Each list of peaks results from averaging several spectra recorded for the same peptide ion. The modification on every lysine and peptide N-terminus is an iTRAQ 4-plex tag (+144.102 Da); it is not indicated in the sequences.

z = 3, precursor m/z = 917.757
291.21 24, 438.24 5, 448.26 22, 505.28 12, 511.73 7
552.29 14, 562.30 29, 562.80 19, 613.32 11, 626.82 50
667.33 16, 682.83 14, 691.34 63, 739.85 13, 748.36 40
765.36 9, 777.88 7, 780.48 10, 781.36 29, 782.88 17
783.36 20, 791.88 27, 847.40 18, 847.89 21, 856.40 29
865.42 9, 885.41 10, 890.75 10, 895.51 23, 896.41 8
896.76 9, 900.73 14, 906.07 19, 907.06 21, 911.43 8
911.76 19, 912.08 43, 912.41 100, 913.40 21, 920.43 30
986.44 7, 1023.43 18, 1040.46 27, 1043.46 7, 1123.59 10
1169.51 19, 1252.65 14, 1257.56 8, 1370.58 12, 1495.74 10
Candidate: KSYLDNNEENSEQMNDNM(+15.99)K
Certainty: high
Also possible: -
Mods: oxidation on M18; Molecular formula: C103[13C]9H179N30[15N]3O43S2; Calculated monoisotopic mass: 2750.2489 Da; Intensity explained: 87%; Cleavages seen: 15 of 18
Ions assigned:
291.21,y1
438.24,y2
448.26,b5^2+
505.28,b6^2+
511.73,y7-H2O^2+
552.29,y3
562.30,b7^2+
562.80,b7^2+ 13C
626.82,b8^2+
667.33,y4
682.83,b9-NH3^2+
691.34,b9^2+
739.85,b10-NH3^2+
748.36,b10^2+
780.48,b4
781.36,y5
782.88,b11-H2O^2+
783.36,b11-NH3^2+
791.88,b11^2+
847.40,b12-H2O^2+
847.89,b12-NH3^2+
856.40,b12^2+
895.51,b5
896.41,p-CH4SO^3+
896.76,p-CH4SO^3+ 13C
911.43,b13-H2O^2+
911.76,p-H2O^3+
912.08,p-NH3^3+
912.41,y6
913.40,y6 13C
920.43,b13^2+
1023.43,y7-NH3
1040.46,y7
1123.59,b7
1169.51,y8
1252.65,b8
1370.58,y10
1495.74,b10

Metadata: Species of origin: Plasmodium falciparum. Fragmentation was carried out by HCD.